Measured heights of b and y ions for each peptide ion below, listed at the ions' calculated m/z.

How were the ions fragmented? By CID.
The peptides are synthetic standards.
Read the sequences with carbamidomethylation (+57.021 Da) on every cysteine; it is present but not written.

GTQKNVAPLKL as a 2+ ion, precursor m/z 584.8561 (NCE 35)
260.197 / 29 y2
265.140 / 1 b5++
271.189 / 1 y5++
287.135 / 3 b3
350.193 / 1 b7++
373.281 / 5 y3
377.745 / 1 y7++
398.719 / 4 b8++
415.230 / 4 b4
441.792 / 2 y8++
455.261 / 4 b9++
470.334 / 100 y4
505.821 / 12 y9++
519.309 / 15 b10++
529.273 / 5 b5
541.371 / 42 y5
556.345 / 5 y10++
628.341 / 26 b6
640.439 / 8 y6
699.378 / 91 b7
754.482 / 30 y7
796.431 / 5 b8
882.577 / 15 y8
909.515 / 78 b9
1010.636 / 2 y9
1037.610 / 1 b10

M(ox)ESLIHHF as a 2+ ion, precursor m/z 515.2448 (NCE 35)
166.086 / 5 y1
277.085 / 41 b2
277.148 / 41 y4++
303.145 / 43 y2
333.690 / 1 y5++
364.117 / 20 b3
364.176 / 20 b6++
377.206 / 10 y6++
432.705 / 47 b7++
440.204 / 63 y3
441.727 / 65 y7++
477.201 / 12 b4
553.288 / 47 y4
590.285 / 13 b5
666.372 / 33 y5
727.344 / 26 b6
753.404 / 100 y6
864.403 / 13 b7
882.447 / 10 y7

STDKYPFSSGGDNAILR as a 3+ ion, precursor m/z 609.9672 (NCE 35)
175.119 / 5 y1
189.087 / 3 b2
201.147 / 1 y3++
288.203 / 29 y2
293.687 / 1 y5++
298.140 / 3 b5++
304.114 / 2 b3
346.666 / 10 b6++
351.201 / 2 y6++
379.711 / 7 y7++
401.287 / 44 y3
408.222 / 21 y8++
420.200 / 9 b7++
432.209 / 10 b4
451.738 / 55 y9++
463.716 / 26 b8++
472.324 / 24 y4
495.254 / 44 y10++
507.232 / 23 b9++
535.743 / 36 b10++
564.254 / 18 b11++
568.788 / 5 y11++
586.367 / 41 y5
595.272 / 41 b5
617.315 / 6 y12++
621.767 / 5 b12++
678.789 / 19 b13++
692.325 / 3 b6
698.846 / 21 y13++
701.394 / 30 y6
714.307 / 38 b14++
758.416 / 74 y7
762.894 / 9 y14++
770.849 / 43 b15++
815.437 / 71 y8
820.407 / 100 y15++
827.391 / 56 b16++
839.393 / 38 b7
870.931 / 4 y16++
902.469 / 28 y9
926.425 / 36 b8
989.501 / 19 y10
1013.457 / 15 b9
1070.479 / 5 b10
1127.500 / 1 b11
1233.622 / 1 y12
1242.527 / 2 b12

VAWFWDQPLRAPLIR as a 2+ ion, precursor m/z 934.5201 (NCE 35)
288.203 / 1 y2
357.192 / 4 b3
401.287 / 1 y3
468.311 / 4 y8++
498.340 / 18 y4
504.261 / 5 b4
532.340 / 100 y9++
569.377 / 20 y5
589.854 / 5 y10++
650.335 / 1 b10++
682.893 / 2 y11++
685.854 / 1 b11++
690.340 / 3 b5
725.478 / 2 y6
734.380 / 1 b12++
756.428 / 6 y12++
790.922 / 1 b13++
805.367 / 7 b6
838.562 / 1 y7
847.464 / 1 b14++
849.467 / 13 y13++
884.986 / 3 y14++
935.615 / 1 y8
1030.478 / 5 b8
1063.673 / 18 y9
1143.562 / 1 b9
1178.700 / 3 y10
1299.663 / 11 b10
1364.780 / 1 y11
1370.700 / 8 b11
1467.753 / 1 b12
1511.848 / 1 y12
1580.837 / 3 b13
1693.921 / 18 b14
1697.927 / 1 y13

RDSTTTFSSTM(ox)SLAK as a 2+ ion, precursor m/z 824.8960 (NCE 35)
272.135 / 21 b2
331.234 / 16 y3
359.167 / 11 b3
377.194 / 7 y7++
405.193 / 20 b7++
418.266 / 25 y4
448.709 / 7 b8++
460.215 / 12 b4
492.225 / 19 b9++
494.244 / 20 y9++
542.749 / 15 b10++
561.263 / 32 b5
565.301 / 28 y5
595.292 / 19 y11++
616.267 / 15 b11++
659.783 / 23 b12++
662.310 / 48 b6
666.349 / 38 y6
689.332 / 47 y13++
716.325 / 35 b13++
753.381 / 42 y7
809.379 / 100 b7
840.413 / 18 y8
896.411 / 73 b8
983.443 / 30 b9
987.482 / 34 y9
1084.491 / 39 b10
1088.529 / 9 y10
1189.577 / 10 y11
1231.526 / 28 b11
1290.625 / 12 y12
1318.558 / 19 b12
1377.657 / 32 y13
1431.642 / 81 b13
1492.684 / 7 y14
1502.679 / 79 b14

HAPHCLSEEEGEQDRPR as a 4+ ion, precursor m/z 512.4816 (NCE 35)
148.410 / 1 b4+++
153.582 / 1 b3++
175.119 / 1 y1
209.103 / 8 b2
214.640 / 6 y3++
222.111 / 7 b4++
224.458 / 1 y5+++
239.448 / 1 b6+++
267.472 / 1 y6+++
268.459 / 1 b7+++
272.154 / 3 y4++
272.172 / 3 y2
286.479 / 1 y7+++
302.126 / 29 b5++
306.156 / 1 b3
311.473 / 1 b8+++
329.493 / 1 y8+++
336.183 / 4 y5++
354.487 / 1 b9+++
358.668 / 15 b6++
372.507 / 1 y9+++
397.501 / 1 b10+++
400.704 / 1 y6++
402.185 / 5 b7++
415.522 / 2 y10+++
416.509 / 1 b11+++
428.273 / 6 y3
429.215 / 11 y7++
443.215 / 16 b4
444.532 / 5 y11+++
466.706 / 5 b8++
482.227 / 1 y12+++
493.736 / 12 y8++
502.209 / 1 b13+++
531.227 / 5 b9++
540.551 / 1 b14+++
543.300 / 1 y4
558.257 / 15 y9++
581.257 / 10 y14+++
592.585 / 1 b15+++
595.748 / 5 b10++
603.246 / 3 b5
622.779 / 18 y10++
624.259 / 5 b11++
624.936 / 1 b16+++
666.295 / 100 y11++
671.358 / 1 y5
688.780 / 2 b12++
716.330 / 2 b6
722.837 / 34 y12++
752.810 / 1 b13++
800.401 / 1 y6
802.852 / 19 y13++
803.362 / 19 b7
810.323 / 5 b14++
857.422 / 1 y7
871.382 / 1 y14++
888.374 / 1 b15++
932.404 / 1 b8
936.900 / 1 b16++
955.427 / 1 y16++
986.465 / 1 y8
1061.447 / 1 b9
1115.508 / 1 y9
1190.490 / 1 b10
1247.511 / 1 b11
1376.554 / 1 b12

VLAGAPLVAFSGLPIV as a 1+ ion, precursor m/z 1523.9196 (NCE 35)
441.307 / 1 y4
509.308 / 1 b6
585.361 / 1 y6
622.392 / 1 b7
721.461 / 3 b8
732.429 / 1 y7
792.498 / 2 b9
803.466 / 1 y8
902.535 / 1 y9
939.566 / 7 b10
1015.619 / 1 y10
1026.598 / 5 b11
1083.620 / 14 b12
1112.671 / 7 y11
1183.708 / 1 y12
1196.704 / 100 b13
1240.730 / 2 y13
1293.757 / 2 b14
1311.767 / 2 y14
1406.841 / 13 b15
1424.851 / 1 y15

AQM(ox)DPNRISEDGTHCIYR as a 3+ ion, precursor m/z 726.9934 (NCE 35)
226.137 / 1 y3++
306.152 / 1 y4++
338.182 / 4 y2
347.138 / 2 b3
374.682 / 19 y5++
415.185 / 4 b7++
425.205 / 4 y6++
451.266 / 7 y3
453.716 / 34 y7++
462.165 / 9 b4
471.727 / 3 b8++
511.230 / 13 y8++
515.243 / 2 b9++
559.218 / 2 b5
575.751 / 4 y9++
579.764 / 4 b10++
611.297 / 29 y4
619.267 / 10 y10++
637.278 / 6 b11++
673.261 / 15 b6
716.312 / 11 b13++
748.356 / 19 y5
753.860 / 4 y12++
784.842 / 8 b14++
810.881 / 5 y13++
829.362 / 5 b7
849.404 / 6 y6
859.407 / 100 y14++
864.857 / 5 b15++
906.425 / 13 y7
916.921 / 27 y15++
921.399 / 8 b16++
942.446 / 5 b8
990.439 / 51 y16++
1002.931 / 10 b17++
1021.452 / 7 y8
1029.478 / 2 b9
1054.468 / 1 y17++
1150.495 / 3 y9
1158.521 / 6 b10
1237.527 / 6 y10
1273.548 / 19 b11
1330.569 / 1 b12
1350.611 / 1 y11
1431.617 / 3 b13

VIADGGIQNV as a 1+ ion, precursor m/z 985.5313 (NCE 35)
284.197 / 1 b3
360.188 / 16 y3
399.224 / 5 b4
456.245 / 4 b5
473.272 / 5 y4
513.267 / 22 b6
530.293 / 4 y5
587.315 / 21 y6
626.351 / 71 b7
702.342 / 34 y7
754.409 / 87 b8
773.379 / 82 y8
868.452 / 100 b9
886.463 / 17 y9

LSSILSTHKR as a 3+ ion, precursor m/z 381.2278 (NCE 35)
152.111 / 1 y2++
175.119 / 1 y1
201.123 / 17 b2
220.640 / 1 y3++
271.164 / 1 y4++
288.155 / 1 b3
303.214 / 1 y2
314.680 / 3 y5++
371.222 / 9 y6++
401.239 / 1 b4
420.235 / 1 b8++
427.764 / 8 y7++
440.273 / 1 y3
471.280 / 100 y8++
484.282 / 1 b9++
514.324 / 1 b5
514.796 / 92 y9++
541.320 / 1 y4
601.356 / 1 b6
628.353 / 1 y5
741.437 / 1 y6
854.521 / 1 y7

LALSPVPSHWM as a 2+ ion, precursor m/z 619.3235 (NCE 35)
185.128 / 7 b2
298.213 / 11 b3
329.144 / 1 y5++
336.138 / 3 y2
385.245 / 42 b4
427.205 / 29 y7++
470.721 / 12 y8++
473.197 / 5 y3
482.297 / 4 b5
527.263 / 46 y9++
544.798 / 19 b10++
560.229 / 5 y4
581.366 / 72 b6
657.281 / 96 y5
678.419 / 2 b7
756.350 / 4 y6
765.451 / 2 b8
853.403 / 100 y7
902.509 / 3 b9
940.435 / 32 y8
1053.519 / 9 y9
1088.589 / 1 b10
1124.556 / 1 y10

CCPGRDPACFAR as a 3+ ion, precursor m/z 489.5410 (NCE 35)
175.119 / 1 y1
197.116 / 1 y3++
246.156 / 1 y2
277.131 / 1 y4++
316.126 / 1 b5++
321.069 / 11 b2
361.176 / 1 y6++
373.639 / 4 b6++
393.224 / 2 y3
418.121 / 1 b3
418.690 / 1 y7++
422.165 / 1 b7++
457.684 / 3 b8++
475.143 / 1 b4
496.740 / 1 y8++
525.251 / 2 y9++
537.699 / 1 b9++
553.255 / 3 y4
573.777 / 100 y10++
611.234 / 1 b10++
624.292 / 1 y5
631.244 / 1 b5
646.752 / 1 b11++
653.793 / 1 y11++
721.345 / 3 y6
746.271 / 1 b6
836.372 / 1 y7
914.361 / 1 b8
992.473 / 1 y8
1074.391 / 1 b9

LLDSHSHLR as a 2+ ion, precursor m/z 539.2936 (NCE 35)
175.119 / 12 y1
227.175 / 20 b2
283.650 / 2 b5++
288.203 / 16 y2
325.180 / 8 y5++
327.166 / 4 b6++
342.202 / 15 b3
368.696 / 45 y6++
395.696 / 5 b7++
425.262 / 23 y3
426.210 / 100 y7++
429.234 / 13 b4
452.238 / 10 b8++
482.752 / 64 y8++
512.294 / 74 y4
566.293 / 14 b5
649.353 / 39 y5
653.325 / 11 b6
736.385 / 32 y6
790.384 / 16 b7
851.412 / 92 y7
903.468 / 20 b8
964.496 / 3 y8

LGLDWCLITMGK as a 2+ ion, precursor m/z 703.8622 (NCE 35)
204.134 / 4 y2
284.197 / 6 b3
335.175 / 16 y3
399.224 / 23 b4
436.222 / 100 y4
504.754 / 8 y8++
549.307 / 30 y5
562.267 / 4 y9++
585.303 / 24 b5
618.809 / 37 y10++
647.320 / 8 y11++
662.391 / 33 y6
745.334 / 12 b6
822.421 / 100 y7
858.418 / 29 b7
971.502 / 50 b8
1008.501 / 81 y8
1072.550 / 12 b9
1123.527 / 57 y9
1203.590 / 14 b10
1236.612 / 8 y10
1260.612 / 8 b11
1293.633 / 7 y11